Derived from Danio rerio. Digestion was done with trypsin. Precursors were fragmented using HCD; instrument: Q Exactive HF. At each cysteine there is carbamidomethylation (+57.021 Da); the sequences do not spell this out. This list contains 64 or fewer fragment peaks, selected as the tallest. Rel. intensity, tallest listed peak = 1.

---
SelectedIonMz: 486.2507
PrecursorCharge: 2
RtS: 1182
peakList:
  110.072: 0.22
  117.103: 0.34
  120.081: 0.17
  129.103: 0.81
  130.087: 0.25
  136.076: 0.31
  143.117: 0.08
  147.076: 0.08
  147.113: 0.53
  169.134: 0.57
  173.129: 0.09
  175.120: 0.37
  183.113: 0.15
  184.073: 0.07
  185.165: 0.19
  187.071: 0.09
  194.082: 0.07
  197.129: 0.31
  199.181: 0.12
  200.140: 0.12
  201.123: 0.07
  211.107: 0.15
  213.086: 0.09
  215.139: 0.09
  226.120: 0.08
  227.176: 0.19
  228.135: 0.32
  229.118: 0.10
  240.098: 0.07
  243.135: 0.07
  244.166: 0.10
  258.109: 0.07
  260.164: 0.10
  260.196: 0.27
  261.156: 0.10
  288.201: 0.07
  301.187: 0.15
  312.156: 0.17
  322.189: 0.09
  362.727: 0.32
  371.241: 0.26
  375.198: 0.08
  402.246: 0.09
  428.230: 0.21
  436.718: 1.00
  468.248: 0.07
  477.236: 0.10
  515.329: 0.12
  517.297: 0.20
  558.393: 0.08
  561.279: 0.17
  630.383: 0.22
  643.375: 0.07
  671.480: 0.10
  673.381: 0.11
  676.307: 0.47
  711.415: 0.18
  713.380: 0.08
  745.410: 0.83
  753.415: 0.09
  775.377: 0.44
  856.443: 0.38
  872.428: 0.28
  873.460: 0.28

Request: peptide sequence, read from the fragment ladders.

In neutral form, the 2+ precursor at m/z 486.2507 has a mass of 970.487 Da.

With water plus a proton (19.018) as the starting point, the y ladder from the C-terminus reads:
y1 147.113: +128.095 = K
y2 261.156: +114.043 = N
y3 375.198: +114.042 = N
y4 561.279: +186.081 = W
y5 676.307: +115.028 = D
y6 775.377: +99.070 = V
y7 872.428: +97.051 = P
Remaining mass between the last y ion and MH+: 99.07 = V

It matches VPVDWNNK, which is 970.487 Da by calculation.

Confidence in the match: 99%
Matched peaks: y1-H2O at 129.103, y1-NH3 at 130.087, y1 at 147.113, a2 at 169.134, b2 at 197.129, y2 at 261.156, int PVD at 312.156, y3 at 375.198, y7++ at 436.718, y4 at 561.279, y5 at 676.307, y6 at 775.377, y7 at 872.428